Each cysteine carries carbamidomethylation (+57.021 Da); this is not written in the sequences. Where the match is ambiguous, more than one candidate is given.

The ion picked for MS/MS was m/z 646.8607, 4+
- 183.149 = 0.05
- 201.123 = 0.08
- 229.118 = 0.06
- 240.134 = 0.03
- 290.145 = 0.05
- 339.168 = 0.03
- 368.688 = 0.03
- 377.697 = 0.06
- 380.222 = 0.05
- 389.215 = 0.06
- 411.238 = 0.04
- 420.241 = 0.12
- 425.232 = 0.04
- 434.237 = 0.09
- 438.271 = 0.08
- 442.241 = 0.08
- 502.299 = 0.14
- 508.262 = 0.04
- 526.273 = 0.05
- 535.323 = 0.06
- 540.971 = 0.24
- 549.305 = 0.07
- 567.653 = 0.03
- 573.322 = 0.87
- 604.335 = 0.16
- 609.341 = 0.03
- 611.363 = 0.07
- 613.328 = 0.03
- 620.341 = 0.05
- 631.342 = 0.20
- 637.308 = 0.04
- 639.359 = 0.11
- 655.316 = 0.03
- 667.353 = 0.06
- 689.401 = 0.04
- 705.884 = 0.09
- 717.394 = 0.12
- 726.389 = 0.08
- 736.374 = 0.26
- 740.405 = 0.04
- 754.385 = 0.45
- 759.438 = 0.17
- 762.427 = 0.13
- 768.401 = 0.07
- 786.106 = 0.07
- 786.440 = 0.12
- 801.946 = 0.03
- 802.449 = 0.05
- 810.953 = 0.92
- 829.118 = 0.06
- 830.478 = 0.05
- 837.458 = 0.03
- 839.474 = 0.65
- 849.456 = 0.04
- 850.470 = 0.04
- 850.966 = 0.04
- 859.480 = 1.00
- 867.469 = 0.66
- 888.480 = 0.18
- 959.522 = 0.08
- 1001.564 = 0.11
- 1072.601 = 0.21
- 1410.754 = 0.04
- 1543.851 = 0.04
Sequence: VEGRPGASLPPLD[-18.0106]LQALEKELVDR (fairly confident, 85%); else something unlisted (doubtful, 15%)
Theoretical neutral mass: 2583.4021 Da | Intensity explained: 86% | Backbone bonds with an ion: 17 of 23 | Protein match: Pyruvate carboxylase, mitochondrial (PC, P11498) | Organism: Homo sapiens | Observed mass: 2583.414 Da | Stretches of unproven order: G3-R4, P5-A7, D13-Q15, D23-R24
Fragment ions:
- 183.149 = 0.05 = ?
- 201.123 = 0.08 = a2
- 229.118 = 0.06 = b2
- 240.134 = 0.03 = ?
- 290.145 = 0.05 = y2
- 339.168 = 0.03 = int D[-18.0106]LQ
- 368.688 = 0.03 = b8-H2O²⁺
- 377.697 = 0.06 = b8²⁺
- 380.222 = 0.05 = y6²⁺
- 389.215 = 0.06 = y3
- 411.238 = 0.04 = ?
- 420.241 = 0.12 = ?
- 425.232 = 0.04 = b9-H2O²⁺
- 434.237 = 0.09 = b9²⁺
- 438.271 = 0.08 = ?
- 442.241 = 0.08 = b4
- 502.299 = 0.14 = y4
- 508.262 = 0.04 = ?
- 526.273 = 0.05 = ?
- 535.323 = 0.06 = ?
- 540.971 = 0.24 = y14³⁺
- 549.305 = 0.07 = int PLD[-18.0106]LQ
- 567.653 = 0.03 = ?
- 573.322 = 0.87 = y15³⁺
- 604.335 = 0.16 = ?
- 609.341 = 0.03 = ?
- 611.363 = 0.07 = ?
- 613.328 = 0.03 = y5-H2O
- 620.341 = 0.05 = int PLD[-18.0106]LQA
- 631.342 = 0.20 = y5
- 637.308 = 0.04 = ?
- 639.359 = 0.11 = a7
- 655.316 = 0.03 = ?
- 667.353 = 0.06 = b7
- 689.401 = 0.04 = ?
- 705.884 = 0.09 = y12²⁺
- 717.394 = 0.12 = ?
- 726.389 = 0.08 = a8
- 736.374 = 0.26 = b8-H2O
- 740.405 = 0.04 = ?
- 754.385 = 0.45 = b8
- 759.438 = 0.17 = y6
- 762.427 = 0.13 = y13²⁺
- 768.401 = 0.07 = ?
- 786.106 = 0.07 = y22³⁺
- 786.440 = 0.12 = y22³⁺ M+1
- 801.946 = 0.03 = y14-H2O²⁺
- 802.449 = 0.05 = y14-H2O²⁺ M+1
- 810.953 = 0.92 = y14²⁺
- 829.118 = 0.06 = y23³⁺
- 830.478 = 0.05 = ?
- 837.458 = 0.03 = ?
- 839.474 = 0.65 = a9
- 849.456 = 0.04 = b9-H2O
- 850.470 = 0.04 = y15-H2O²⁺
- 850.966 = 0.04 = y15-NH3²⁺
- 859.480 = 1.00 = y15²⁺
- 867.469 = 0.66 = b9
- 888.480 = 0.18 = y7
- 959.522 = 0.08 = ?
- 1001.564 = 0.11 = y8
- 1072.601 = 0.21 = y9
- 1410.754 = 0.04 = y12
- 1543.851 = 0.04 = ?

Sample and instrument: The material is from Homo sapiens. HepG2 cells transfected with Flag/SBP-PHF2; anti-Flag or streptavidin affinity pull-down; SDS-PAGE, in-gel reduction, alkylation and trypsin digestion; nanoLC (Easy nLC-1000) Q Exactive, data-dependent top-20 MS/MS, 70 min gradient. Conditions of this sample: strain: HepG2; material: cells; genotype: overexpression of Flag/SBP-tagged PHF2; extract: streptavidin affinity pull-down; treatment: bait: Flag/SBP-PHF2. Peptides were generated by digestion with trypsin. The instrument was Q Exactive, and the fragmentation method was HCD.